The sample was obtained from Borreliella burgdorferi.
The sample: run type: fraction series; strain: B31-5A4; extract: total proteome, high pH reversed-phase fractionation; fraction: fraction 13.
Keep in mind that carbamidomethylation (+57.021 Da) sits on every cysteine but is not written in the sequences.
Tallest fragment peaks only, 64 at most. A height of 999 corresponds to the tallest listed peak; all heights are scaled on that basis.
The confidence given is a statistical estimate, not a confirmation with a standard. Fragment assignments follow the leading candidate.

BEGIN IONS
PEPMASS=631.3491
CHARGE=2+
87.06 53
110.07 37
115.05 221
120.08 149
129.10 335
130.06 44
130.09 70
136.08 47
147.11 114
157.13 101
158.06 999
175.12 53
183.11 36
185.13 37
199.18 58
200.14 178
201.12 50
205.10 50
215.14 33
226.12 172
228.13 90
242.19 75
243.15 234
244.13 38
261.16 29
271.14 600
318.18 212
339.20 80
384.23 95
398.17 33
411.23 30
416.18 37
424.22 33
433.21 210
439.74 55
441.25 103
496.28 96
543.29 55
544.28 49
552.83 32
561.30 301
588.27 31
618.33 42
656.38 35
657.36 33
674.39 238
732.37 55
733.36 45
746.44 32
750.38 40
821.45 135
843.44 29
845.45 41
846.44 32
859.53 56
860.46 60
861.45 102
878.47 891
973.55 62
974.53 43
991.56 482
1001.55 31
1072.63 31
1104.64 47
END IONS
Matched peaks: y1 +K at 147.11, y2 +N at 261.16, y3 +G at 318.18, y4 +D at 433.21, y5 +K at 561.30, y6 +L at 674.39, y7 +F at 821.45, y7 2+ at 411.23, y8 +G at 878.47, y8 2+ at 439.74, y9 +L at 991.56, y9 2+ at 496.28, y10 +I at 1104.64, y10 2+ at 552.83, y1-H2O at 129.10, y1-NH3 at 130.09, y2-H2O at 243.15, y2-NH3 at 244.13, y4-NH3 at 416.18, y5-H2O at 543.29, y5-NH3 at 544.28, y6-H2O at 656.38, y6-NH3 at 657.36, y8-H2O at 860.46, y8-NH3 at 861.45, y9-H2O at 973.55, y9-NH3 at 974.53, internal GF at 205.10, internal LK at 242.19, imm. N at 87.06, imm. F at 120.08
Candidate peptides: {"[Acetyl]-N[Deamidated]ILGFLKDGNK": "90%"}
Mods: acetylation on the N-terminus and deamidation on N1 | Formula: C57H92N14O18 | Calculated mass: 1260.6714 Da | Precursor error: +9.7 ppm | Explained intensity: 55% | Bonds covered: 10 of 10 | Precursor neutral mass: 1260.684 Da | Order taken from the database: none